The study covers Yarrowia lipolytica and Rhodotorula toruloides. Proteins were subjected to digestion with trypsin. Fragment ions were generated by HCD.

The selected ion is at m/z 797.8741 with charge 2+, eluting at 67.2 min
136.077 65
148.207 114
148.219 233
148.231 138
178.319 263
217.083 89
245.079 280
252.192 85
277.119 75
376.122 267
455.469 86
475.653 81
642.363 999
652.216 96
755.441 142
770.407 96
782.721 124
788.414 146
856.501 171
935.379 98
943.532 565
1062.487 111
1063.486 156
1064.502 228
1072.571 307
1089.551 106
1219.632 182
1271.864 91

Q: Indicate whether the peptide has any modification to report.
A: No, there is none to report.

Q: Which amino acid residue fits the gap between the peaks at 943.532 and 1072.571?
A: The step is 129.039; glutamate (E) has residue mass 129.043 and matches it.

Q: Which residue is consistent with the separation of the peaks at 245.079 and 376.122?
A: The spacing comes out at 131.043. That corresponds to methionine (M), residue mass 131.040.

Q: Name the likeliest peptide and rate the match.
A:
#1 DEMFESTIPEIQR (prob. 99%)

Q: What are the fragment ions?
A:
642.363 y5
943.532 y8
1072.571 y9
245.079 b2
376.122 b3
1219.632 y10
856.501 y7
755.441 y6
935.379 b8-18
652.216 b5
217.083 a2
277.119 int. FE

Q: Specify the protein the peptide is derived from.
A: Pre-mRNA-splicing factor ATP-dependent RNA helicase PRP16 (Rt10032_c02g0732, A0A511K9Q4, Rhodotorula toruloides), residues 959 to 971; number of other genes with the same peptide: 2.